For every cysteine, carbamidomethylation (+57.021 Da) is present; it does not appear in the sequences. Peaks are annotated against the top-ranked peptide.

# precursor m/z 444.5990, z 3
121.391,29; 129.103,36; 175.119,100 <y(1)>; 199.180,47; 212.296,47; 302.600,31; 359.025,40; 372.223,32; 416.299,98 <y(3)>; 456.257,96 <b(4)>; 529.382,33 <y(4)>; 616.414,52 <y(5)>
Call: GREIM[Oxidation]LSLLKR, very high, 99%
Modifications: oxidation on M5
Mass error: -0.2 ppm
Matched intensity: 59%
Observed mass: 1330.775 Da
Order not shown by the fragments: G1-I4, M5-L6, L9-K10

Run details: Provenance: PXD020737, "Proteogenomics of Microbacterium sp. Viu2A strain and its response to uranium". Organism(s): Microbacterium sp. Digested with trypsin. Instrument: Q Exactive HF.